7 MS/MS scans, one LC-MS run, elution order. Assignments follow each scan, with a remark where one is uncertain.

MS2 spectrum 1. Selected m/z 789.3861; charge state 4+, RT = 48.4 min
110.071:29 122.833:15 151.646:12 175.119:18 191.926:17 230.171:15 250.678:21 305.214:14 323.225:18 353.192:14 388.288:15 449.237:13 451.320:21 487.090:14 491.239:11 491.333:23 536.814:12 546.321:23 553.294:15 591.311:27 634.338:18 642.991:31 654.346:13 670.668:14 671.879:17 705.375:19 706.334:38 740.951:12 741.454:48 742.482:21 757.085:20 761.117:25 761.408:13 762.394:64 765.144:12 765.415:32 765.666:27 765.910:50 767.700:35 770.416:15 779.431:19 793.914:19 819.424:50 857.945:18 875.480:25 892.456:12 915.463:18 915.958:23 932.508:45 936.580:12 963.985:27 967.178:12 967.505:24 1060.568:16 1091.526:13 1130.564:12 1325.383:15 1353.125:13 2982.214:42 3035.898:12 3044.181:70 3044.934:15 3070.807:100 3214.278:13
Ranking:
1) (+304.21)-TM(+15.99)TNNLEK(+304.21)NS(+79.97)QEQLLDAAHHR | 0.80
2) (+304.21)-TM(+15.99)T(+79.97)NNLEK(+304.21)NSQEQLLDAAHHR | 0.10
Positional isomers that this scan does not fully resolve.
From protein: Bridge-like lipid transfer protein family member 1 (Bltp1, A2AAE1)
Organism: Mus musculus
Measured neutral mass: 3153.515 Da
Ions assigned (top candidate):
110.071 29 immonium H
122.833 15 none
151.646 12 none
175.119 18 y1
191.926 17 none
230.171 15 none
250.678 21 none
305.214 14 intact tag
323.225 18 none
353.192 14 none
388.288 15 none
449.237 13 y3
451.320 21 none
487.090 14 none
491.239 11 none
491.333 23 none
536.814 12 none
546.321 23 none
553.294 15 b2
591.311 27 y5
634.338 18 none
642.991 31 none
654.346 13 b3
670.668 14 none
671.879 17 none
705.375 19 none
706.334 38 y6
740.951 12 none
741.454 48 none
742.482 21 none
757.085 20 none
761.117 25 none
761.408 13 none
762.394 64 none
765.144 12 none
765.415 32 none
765.666 27 none
765.910 50 none
767.700 35 none
770.416 15 b8-17^2
779.431 19 none
793.914 19 none
819.424 50 y7
857.945 18 none
875.480 25 none
892.456 12 none
915.463 18 none
915.958 23 none
932.508 45 y8
936.580 12 none
963.985 27 none
967.178 12 none
967.505 24 none
1060.568 16 y9
1091.526 13 none
1130.564 12 none
1325.383 15 none
1353.125 13 none
2982.214 42 none
3035.898 12 none
3044.181 70 none
3044.934 15 none
3070.807 100 none
3214.278 13 none

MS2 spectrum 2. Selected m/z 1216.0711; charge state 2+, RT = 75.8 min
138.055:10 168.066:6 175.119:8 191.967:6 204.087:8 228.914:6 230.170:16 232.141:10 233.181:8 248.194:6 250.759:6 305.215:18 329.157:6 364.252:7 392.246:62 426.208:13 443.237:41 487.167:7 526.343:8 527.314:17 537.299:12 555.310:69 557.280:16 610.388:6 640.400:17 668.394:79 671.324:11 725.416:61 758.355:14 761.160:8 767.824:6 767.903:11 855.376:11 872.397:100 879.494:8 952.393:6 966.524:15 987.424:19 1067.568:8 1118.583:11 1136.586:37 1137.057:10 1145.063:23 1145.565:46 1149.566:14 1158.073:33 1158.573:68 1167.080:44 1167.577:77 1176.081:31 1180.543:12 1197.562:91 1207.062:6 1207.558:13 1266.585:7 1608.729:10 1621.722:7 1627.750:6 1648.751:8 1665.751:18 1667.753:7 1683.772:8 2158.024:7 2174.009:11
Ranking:
1) (+304.21)-SYLGPGSTS(+79.97)PLDNSNNPNGR | 0.99
Calculated mass: 2430.1137 Da
Backbone bonds with an ion: 16 of 19
From protein: Sodium-dependent neutral amino acid transporter SLC6A17 (Slc6a17, Q8BJI1)
Organism: Mus musculus
Measured neutral mass: 2430.128 Da
Ions assigned:
138.055 10 none
168.066 6 none
175.119 8 y1
191.967 6 none
204.087 8 none
228.914 6 none
230.170 16 none
232.141 10 y2
233.181 8 none
248.194 6 none
250.759 6 none
305.215 18 intact tag
329.157 6 y3-17
364.252 7 a1
392.246 62 b1
426.208 13 y4-17
443.237 41 y4
487.167 7 none
526.343 8 none
527.314 17 a2
537.299 12 b2-18
555.310 69 b2
557.280 16 y5
610.388 6 none
640.400 17 a3
668.394 79 b3
671.324 11 y6
725.416 61 b4
758.355 14 y7
761.160 8 none
767.824 6 y14-18^2
767.903 11 none
855.376 11 y8-17
872.397 100 y8
879.494 8 b6
952.393 6 none
966.524 15 b7
987.424 19 y9
1067.568 8 b8
1118.583 11 none
1136.586 37 b9-98
1137.057 10 none
1145.063 23 none
1145.565 46 none
1149.566 14 none
1158.073 33 none
1158.573 68 none
1167.080 44 precursor-98^2
1167.577 77 precursor-98^2 13C
1176.081 31 none
1180.543 12 y11-17
1197.562 91 y11
1207.062 6 precursor-18^2
1207.558 13 precursor-17^2
1266.585 7 y12-98
1608.729 10 y16-98
1621.722 7 none
1627.750 6 none
1648.751 8 none
1665.751 18 y17-98
1667.753 7 none
1683.772 8 none
2158.024 7 none
2174.009 11 none

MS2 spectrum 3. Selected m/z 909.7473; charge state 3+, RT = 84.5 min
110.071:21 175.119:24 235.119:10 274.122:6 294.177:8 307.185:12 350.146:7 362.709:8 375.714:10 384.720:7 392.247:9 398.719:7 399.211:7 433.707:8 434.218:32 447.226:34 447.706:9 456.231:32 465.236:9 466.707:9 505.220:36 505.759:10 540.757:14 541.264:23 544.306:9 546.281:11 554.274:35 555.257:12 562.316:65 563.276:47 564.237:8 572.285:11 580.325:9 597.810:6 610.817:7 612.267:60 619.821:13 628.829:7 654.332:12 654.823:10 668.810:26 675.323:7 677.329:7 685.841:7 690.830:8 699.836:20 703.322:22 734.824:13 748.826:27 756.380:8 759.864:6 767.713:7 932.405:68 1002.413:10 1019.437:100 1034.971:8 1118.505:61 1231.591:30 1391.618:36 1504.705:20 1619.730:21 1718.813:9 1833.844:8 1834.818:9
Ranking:
1) (+304.21)-STS(+79.97)PHDVDLC(+57.02)LVSPC(+57.02)EFSHR | 0.65
2) (+304.21)-ST(+79.97)SPHDVDLC(+57.02)LVSPC(+57.02)EFSHR | 0.20
3) (+304.21)-S(+79.97)TSPHDVDLC(+57.02)LVSPC(+57.02)EFSHR | 0.15
Positional isomers that this scan does not fully resolve.
From protein: Microtubule-associated protein 1S (Map1s, Q8C052)
Organism: Mus musculus
Measured neutral mass: 2726.220 Da
Ions assigned (top candidate):
110.071 21 immonium H
175.119 24 y1
235.119 10 int. PH
274.122 6 int. LC(+57.02)
294.177 8 none
307.185 12 none
350.146 7 int. PHD
362.709 8 none
375.714 10 none
384.720 7 none
392.247 9 b1
398.719 7 b5-98^2
399.211 7 y3
433.707 8 none
434.218 32 none
447.226 34 none
447.706 9 b5^2
456.231 32 b6-98^2
465.236 9 none
466.707 9 y7^2
505.220 36 b6^2
505.759 10 none
540.757 14 none
541.264 23 none
544.306 9 none
546.281 11 y4
554.274 35 none
555.257 12 none
562.316 65 b3-98
563.276 47 b8-98^2
564.237 8 none
572.285 11 none
580.325 9 none
597.810 6 none
610.817 7 none
612.267 60 b8^2
619.821 13 b9-98^2
628.829 7 none
654.332 12 none
654.823 10 none
668.810 26 b9^2
675.323 7 y5
677.329 7 int. PHDVDL
685.841 7 none
690.830 8 none
699.836 20 b10-98^2
703.322 22 none
734.824 13 none
748.826 27 b10^2
756.380 8 b11-98^2
759.864 6 none
767.713 7 none
932.405 68 y7
1002.413 10 y8-17
1019.437 100 y8
1034.971 8 none
1118.505 61 y9
1231.591 30 y10
1391.618 36 y11
1504.705 20 y12
1619.730 21 y13
1718.813 9 y14
1833.844 8 y15
1834.818 9 none

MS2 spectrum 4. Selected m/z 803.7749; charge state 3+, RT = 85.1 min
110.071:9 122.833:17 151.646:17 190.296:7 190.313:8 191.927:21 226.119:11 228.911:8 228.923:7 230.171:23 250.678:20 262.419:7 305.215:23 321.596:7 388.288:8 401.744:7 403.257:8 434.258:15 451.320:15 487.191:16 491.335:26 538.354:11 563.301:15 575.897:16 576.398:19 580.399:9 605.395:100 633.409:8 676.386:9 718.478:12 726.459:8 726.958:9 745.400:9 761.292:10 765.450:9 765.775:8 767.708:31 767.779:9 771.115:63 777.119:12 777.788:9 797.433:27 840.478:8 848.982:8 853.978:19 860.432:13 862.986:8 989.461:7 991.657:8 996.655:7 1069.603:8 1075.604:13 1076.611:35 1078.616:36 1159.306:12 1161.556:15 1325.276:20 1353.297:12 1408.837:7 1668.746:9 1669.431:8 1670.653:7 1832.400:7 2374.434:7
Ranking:
1) (+304.21)-EELS(+79.97)DSVDK(+304.21)LPGK(+304.21) | 0.98
Calculated mass: 2408.3022 Da
Backbone bonds with an ion: 9 of 12
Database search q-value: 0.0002
From protein: Transcriptional regulator ATRX (Atrx, Q61687)
Organism: Mus musculus
Measured neutral mass: 2408.303 Da
Ions assigned:
110.071 9 none
122.833 17 none
151.646 17 none
190.296 7 none
190.313 8 none
191.927 21 none
226.119 11 none
228.911 8 none
228.923 7 none
230.171 23 none
250.678 20 none
262.419 7 none
305.215 23 intact tag
321.596 7 none
388.288 8 none
401.744 7 none
403.257 8 none
434.258 15 b1
451.320 15 y1
487.191 16 none
491.335 26 none
538.354 11 none
563.301 15 b2
575.897 16 y5^2
576.398 19 y5^2 13C
580.399 9 none
605.395 100 y3
633.409 8 y6^2
676.386 9 b3
718.478 12 y4
726.459 8 y8^2
726.958 9 y8^2 13C
745.400 9 b4-98
761.292 10 none
765.450 9 none
765.775 8 none
767.708 31 none
767.779 9 none
771.115 63 precursor-98^3
777.119 12 none
777.788 9 none
797.433 27 b9-98^2
840.478 8 none
848.982 8 none
853.978 19 b10-98^2
860.432 13 b5-98
862.986 8 none
989.461 7 none
991.657 8 none
996.655 7 none
1069.603 8 none
1075.604 13 none
1076.611 35 none
1078.616 36 none
1159.306 12 none
1161.556 15 b8-98
1325.276 20 none
1353.297 12 none
1408.837 7 none
1668.746 9 none
1669.431 8 none
1670.653 7 none
1832.400 7 none
2374.434 7 none

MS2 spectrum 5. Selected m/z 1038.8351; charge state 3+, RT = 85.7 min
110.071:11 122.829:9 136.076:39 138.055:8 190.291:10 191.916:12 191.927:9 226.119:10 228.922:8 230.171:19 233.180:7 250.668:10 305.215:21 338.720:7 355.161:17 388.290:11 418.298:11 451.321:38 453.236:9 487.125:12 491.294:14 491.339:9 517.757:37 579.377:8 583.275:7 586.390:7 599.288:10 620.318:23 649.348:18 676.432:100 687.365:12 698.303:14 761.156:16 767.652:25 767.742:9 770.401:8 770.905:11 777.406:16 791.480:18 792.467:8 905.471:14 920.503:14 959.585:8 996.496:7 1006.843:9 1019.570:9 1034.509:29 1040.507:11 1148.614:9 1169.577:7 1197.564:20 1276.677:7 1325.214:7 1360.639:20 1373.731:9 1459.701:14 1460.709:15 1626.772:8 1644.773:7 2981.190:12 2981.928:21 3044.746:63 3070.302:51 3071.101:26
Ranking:
1) (+304.21)-TQDQQEYYVTT(+79.97)PGAEVEDPQK(+304.21) | 0.80
2) (+304.21)-TQDQQEYYVT(+79.97)TPGAEVEDPQK(+304.21) | 0.15
Positional isomers that this scan does not fully resolve.
From protein: Ankyrin-2 (Ank2, Q8C8R3)
Organism: Mus musculus
Measured neutral mass: 3113.483 Da
Ions assigned (top candidate):
110.071 11 none
122.829 9 none
136.076 39 immonium Y
138.055 8 none
190.291 10 none
191.916 12 none
191.927 9 none
226.119 10 int. PGA
228.922 8 none
230.171 19 none
233.180 7 none
250.668 10 none
305.215 21 intact tag
338.720 7 y3^2
355.161 17 int. PGAE
388.290 11 none
418.298 11 none
451.321 38 y1
453.236 9 none
487.125 12 none
491.294 14 none
491.339 9 none
517.757 37 none
579.377 8 y2
583.275 7 int. PGAEVE
586.390 7 none
599.288 10 none
620.318 23 none
649.348 18 b3
676.432 100 y3
687.365 12 y10^2
698.303 14 none
761.156 16 none
767.652 25 none
767.742 9 none
770.401 8 none
770.905 11 none
777.406 16 b4
791.480 18 none
792.467 8 none
905.471 14 b5
920.503 14 y5
959.585 8 none
996.496 7 none
1006.843 9 none
1019.570 9 y6
1034.509 29 b6
1040.507 11 none
1148.614 9 y7
1169.577 7 a7
1197.564 20 b7
1276.677 7 y9
1325.214 7 none
1360.639 20 b8
1373.731 9 y10
1459.701 14 b9
1460.709 15 b9 13C
1626.772 8 none
1644.773 7 none
2981.190 12 none
2981.928 21 none
3044.746 63 none
3070.302 51 none
3071.101 26 none

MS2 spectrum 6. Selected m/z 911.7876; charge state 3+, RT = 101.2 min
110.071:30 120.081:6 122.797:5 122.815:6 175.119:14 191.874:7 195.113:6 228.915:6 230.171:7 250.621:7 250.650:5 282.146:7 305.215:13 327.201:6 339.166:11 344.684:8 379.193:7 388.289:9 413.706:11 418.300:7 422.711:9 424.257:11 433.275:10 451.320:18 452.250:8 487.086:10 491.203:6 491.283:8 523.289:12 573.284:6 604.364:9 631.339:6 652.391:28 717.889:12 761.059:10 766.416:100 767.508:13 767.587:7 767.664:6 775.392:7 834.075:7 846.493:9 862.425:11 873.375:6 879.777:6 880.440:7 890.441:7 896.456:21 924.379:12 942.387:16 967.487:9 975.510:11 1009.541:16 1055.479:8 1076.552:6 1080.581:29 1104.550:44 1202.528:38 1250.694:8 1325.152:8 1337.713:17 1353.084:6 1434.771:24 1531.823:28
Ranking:
1) (+304.21)-QES(+79.97)GSSLEPPSGLALEDGAHVLR | 0.95
Calculated mass: 2732.3343 Da
Backbone bonds with an ion: 11 of 22
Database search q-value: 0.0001
From protein: Trafficking protein particle complex subunit 10 (Trappc10, Q3TLI0)
Organism: Mus musculus
Measured neutral mass: 2732.341 Da
Ions assigned:
110.071 30 immonium H
120.081 6 none
122.797 5 none
122.815 6 none
175.119 14 y1
191.874 7 none
195.113 6 int. PP
228.915 6 none
230.171 7 none
250.621 7 none
250.650 5 none
282.146 7 int. PPS
305.215 13 intact tag
327.201 6 none
339.166 11 int. PPSG
344.684 8 none
379.193 7 none
388.289 9 none
413.706 11 none
418.300 7 none
422.711 9 none
424.257 11 none
433.275 10 b1
451.320 18 none
452.250 8 int. PPSGL
487.086 10 none
491.203 6 none
491.283 8 none
523.289 12 int. PPSGLA
573.284 6 none
604.364 9 none
631.339 6 b3-98
652.391 28 y6
717.889 12 y14^2
761.059 10 none
766.416 100 y15^2
767.508 13 none
767.587 7 none
767.664 6 none
775.392 7 b5-98
834.075 7 none
846.493 9 none
862.425 11 b6-98
873.375 6 b5
879.777 6 none
880.440 7 none
890.441 7 none
896.456 21 y8
924.379 12 none
942.387 16 b6-18
967.487 9 none
975.510 11 b7-98
1009.541 16 y9
1055.479 8 b7-18
1076.552 6 none
1080.581 29 y10
1104.550 44 b8-98
1202.528 38 b8
1250.694 8 y12
1325.152 8 none
1337.713 17 y13
1353.084 6 none
1434.771 24 y14
1531.823 28 y15

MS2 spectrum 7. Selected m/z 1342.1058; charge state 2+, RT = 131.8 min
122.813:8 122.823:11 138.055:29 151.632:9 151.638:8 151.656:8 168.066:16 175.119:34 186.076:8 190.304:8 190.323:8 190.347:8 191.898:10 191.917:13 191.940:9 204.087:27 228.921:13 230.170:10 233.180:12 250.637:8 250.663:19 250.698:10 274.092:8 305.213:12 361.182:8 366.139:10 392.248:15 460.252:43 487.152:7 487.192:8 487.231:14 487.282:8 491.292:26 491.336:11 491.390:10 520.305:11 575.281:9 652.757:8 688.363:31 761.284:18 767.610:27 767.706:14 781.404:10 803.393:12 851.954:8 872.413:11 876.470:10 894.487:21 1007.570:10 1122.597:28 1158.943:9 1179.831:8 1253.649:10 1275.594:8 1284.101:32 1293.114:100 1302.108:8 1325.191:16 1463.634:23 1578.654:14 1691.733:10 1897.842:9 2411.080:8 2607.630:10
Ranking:
1) (+304.21)-SQSSSLLDMGNMSAS(+79.97)DLDVADR | 0.95
2) (+304.21)-SQSSSLLDMGNMS(+79.97)ASDLDVADR | 0.05
Positional isomers that this scan does not fully resolve.
Calculated mass: 2682.1839 Da
Backbone bonds with an ion: 13 of 21
From protein: Exocyst complex component 1 (Exoc1, Q8R3S6)
Organism: Mus musculus
Measured neutral mass: 2682.197 Da
Ions assigned (top candidate):
122.813 8 none
122.823 11 none
138.055 29 none
151.632 9 none
151.638 8 none
151.656 8 none
168.066 16 none
175.119 34 y1
186.076 8 none
190.304 8 none
190.323 8 none
190.347 8 none
191.898 10 none
191.917 13 none
191.940 9 none
204.087 27 none
228.921 13 none
230.170 10 none
233.180 12 none
250.637 8 none
250.663 19 none
250.698 10 none
274.092 8 none
305.213 12 intact tag
361.182 8 y3
366.139 10 none
392.248 15 b1
460.252 43 y4
487.152 7 none
487.192 8 none
487.231 14 none
487.282 8 none
491.292 26 none
491.336 11 none
491.390 10 none
520.305 11 b2
575.281 9 y5
652.757 8 none
688.363 31 y6
761.284 18 none
767.610 27 none
767.706 14 none
781.404 10 b5
803.393 12 y7
851.954 8 none
872.413 11 y8-98
876.470 10 b6-18
894.487 21 b6
1007.570 10 b7
1122.597 28 b8
1158.943 9 none
1179.831 8 none
1253.649 10 b9
1275.594 8 none
1284.101 32 none
1293.114 100 precursor-98^2
1302.108 8 none
1325.191 16 none
1463.634 23 y14-98
1578.654 14 y15-98
1691.733 10 y16-98
1897.842 9 none
2411.080 8 none
2607.630 10 none

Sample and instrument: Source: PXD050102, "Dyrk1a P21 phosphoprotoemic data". Taxonomy: Mus musculus. Sample conditions: material: whole brain; time: postnatal day 21; extract: phosphopeptide immunoaffinity enrichment. Proteolysis was carried out with trypsin. The measurements used Orbitrap Fusion as the mass spectrometer and HCD for fragmentation.